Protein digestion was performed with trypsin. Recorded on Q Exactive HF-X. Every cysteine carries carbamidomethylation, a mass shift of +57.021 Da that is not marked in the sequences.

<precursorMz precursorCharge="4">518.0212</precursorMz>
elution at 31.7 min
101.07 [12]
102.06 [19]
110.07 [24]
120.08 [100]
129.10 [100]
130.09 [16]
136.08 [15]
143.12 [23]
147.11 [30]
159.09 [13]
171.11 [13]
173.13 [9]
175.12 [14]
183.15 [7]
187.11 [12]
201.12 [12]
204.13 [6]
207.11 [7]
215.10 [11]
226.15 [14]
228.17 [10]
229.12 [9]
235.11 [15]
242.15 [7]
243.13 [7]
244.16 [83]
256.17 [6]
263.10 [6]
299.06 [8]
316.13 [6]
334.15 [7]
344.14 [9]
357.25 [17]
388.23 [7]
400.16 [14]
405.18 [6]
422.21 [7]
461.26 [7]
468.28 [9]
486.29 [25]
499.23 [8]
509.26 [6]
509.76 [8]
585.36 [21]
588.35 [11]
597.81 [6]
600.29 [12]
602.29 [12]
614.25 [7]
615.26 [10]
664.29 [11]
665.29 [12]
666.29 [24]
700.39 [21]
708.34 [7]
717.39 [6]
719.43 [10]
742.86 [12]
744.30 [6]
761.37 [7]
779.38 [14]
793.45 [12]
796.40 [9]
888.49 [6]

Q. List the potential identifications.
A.
1. AVNHANTAKEVSFDVELPK (0.99)

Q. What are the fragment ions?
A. E immonium at 102.06, H immonium at 110.07, F immonium at 120.08, y1-H2O at 129.10, y1-NH3 at 130.09, a2 at 143.12, y1 at 147.11, b2 at 171.11, internal-VS at 187.11, internal-EV-CO at 201.12, internal-SF-CO at 207.11, internal-DV at 215.10, y2-H2O at 226.15, internal-EV at 229.12, internal-SF at 235.11, internal-EL at 243.13, y2 at 244.16, internal-DVE at 344.14, y3 at 357.25, b4 at 422.21, y4-H2O at 468.28, y4 at 486.29, b10-H2O^2 at 509.76, y5 at 585.36, y6 at 700.39, b7 at 708.34, b14^2 at 742.86, b8-H2O at 761.37, b8 at 779.38
Likely also present: DFHVDEQTTVKVPMM(+15.99)NR (4+, m/z 516.50): y1 at 175.12, b2 at 263.10, b3 at 400.16, b4 at 499.23, b5 at 614.25, y5 at 664.29